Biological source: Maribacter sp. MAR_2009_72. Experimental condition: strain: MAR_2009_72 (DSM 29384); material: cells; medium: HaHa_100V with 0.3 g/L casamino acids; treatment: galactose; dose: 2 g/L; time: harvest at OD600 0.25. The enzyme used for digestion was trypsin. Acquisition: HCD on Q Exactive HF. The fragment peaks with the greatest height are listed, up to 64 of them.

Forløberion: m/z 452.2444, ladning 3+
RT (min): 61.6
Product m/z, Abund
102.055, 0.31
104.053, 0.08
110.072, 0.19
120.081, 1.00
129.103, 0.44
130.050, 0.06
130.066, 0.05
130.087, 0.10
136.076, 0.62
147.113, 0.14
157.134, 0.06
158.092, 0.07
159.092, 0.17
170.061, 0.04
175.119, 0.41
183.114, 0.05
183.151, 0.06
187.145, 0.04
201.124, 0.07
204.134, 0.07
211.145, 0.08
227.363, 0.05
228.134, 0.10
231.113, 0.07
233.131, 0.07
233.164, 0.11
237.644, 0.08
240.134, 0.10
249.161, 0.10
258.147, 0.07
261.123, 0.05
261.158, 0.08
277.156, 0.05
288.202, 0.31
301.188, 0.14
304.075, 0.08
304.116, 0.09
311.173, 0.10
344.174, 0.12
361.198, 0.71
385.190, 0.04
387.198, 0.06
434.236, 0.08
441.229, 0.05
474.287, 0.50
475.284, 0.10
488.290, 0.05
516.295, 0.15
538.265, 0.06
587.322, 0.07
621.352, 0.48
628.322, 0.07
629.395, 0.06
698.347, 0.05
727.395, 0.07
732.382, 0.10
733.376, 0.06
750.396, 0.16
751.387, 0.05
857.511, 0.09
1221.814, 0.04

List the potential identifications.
{"EKYLAEFIWR": "98%"}

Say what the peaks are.
* 102.055 = a1+
* 120.081 = F immonium
* 136.076 = Y immonium
* 158.092 = y1-NH3+
* 159.092 = W immonium
* 175.119 = y1+
* 233.164 = internal FI-CO
* 237.644 = y3++
* 240.134 = b2-H2O+
* 249.161 = internal YL-CO
* 258.147 = b2+
* 261.158 = internal FI
* 277.156 = internal YL
* 311.173 = y4++
* 344.174 = y2-NH3+
* 361.198 = y2+
* 441.229 = b7++
* 474.287 = y3+
* 587.322 = b5-H2O+
* 621.352 = y4+
* 732.382 = y5-H2O+
* 733.376 = y5-NH3+
* 750.396 = y5+

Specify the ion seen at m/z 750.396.
For m/z 750.396, the assignment is y5+: the last 5 residues (EFIWR), charge 1+.

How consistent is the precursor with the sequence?
m/z calculated: 452.2433. Resulting error: +2.4 ppm.

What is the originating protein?
TonB-linked outer membrane protein, SusC/RagA family (SAMN05192540_1382, A0A1H4LQY5, Maribacter dokdonensis), residues 639 to 648; it is shared, with other genes numbering 1.

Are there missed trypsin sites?
1, namely after K2.